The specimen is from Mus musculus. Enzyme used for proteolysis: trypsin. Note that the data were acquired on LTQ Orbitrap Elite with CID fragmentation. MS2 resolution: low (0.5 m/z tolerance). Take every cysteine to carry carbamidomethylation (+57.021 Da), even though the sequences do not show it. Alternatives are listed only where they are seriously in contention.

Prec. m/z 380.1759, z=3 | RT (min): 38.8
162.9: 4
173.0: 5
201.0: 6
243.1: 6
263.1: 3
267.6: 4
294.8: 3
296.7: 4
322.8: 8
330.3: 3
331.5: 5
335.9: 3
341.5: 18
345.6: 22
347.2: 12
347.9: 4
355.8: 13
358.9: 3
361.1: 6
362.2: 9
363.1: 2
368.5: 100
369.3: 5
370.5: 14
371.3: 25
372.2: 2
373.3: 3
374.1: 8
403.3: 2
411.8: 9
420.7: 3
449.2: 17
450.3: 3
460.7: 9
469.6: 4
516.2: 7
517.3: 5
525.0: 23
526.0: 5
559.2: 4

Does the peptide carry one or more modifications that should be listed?
Yes, this peptide has phosphorylation on S3.

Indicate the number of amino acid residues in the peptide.
Its length is 10 residues.

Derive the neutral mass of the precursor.
1137.506 Da, the result of (m/z minus 1.00728) times 3.

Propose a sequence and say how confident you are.
SLS[+79.9663]PPQSQSK
P(correct): 0.90
Alternatives: none close

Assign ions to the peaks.
mz,ion
201.0,b2
345.6,b6 2+
362.2,y3
363.1,y3 M+1
449.2,y4
450.3,y4 M+1
460.7,y8-H2O 2+

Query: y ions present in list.
y3 and y4.

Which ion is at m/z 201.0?
Identity of m/z 201.0: b2 - the first 2 residues (SL), charge 1+.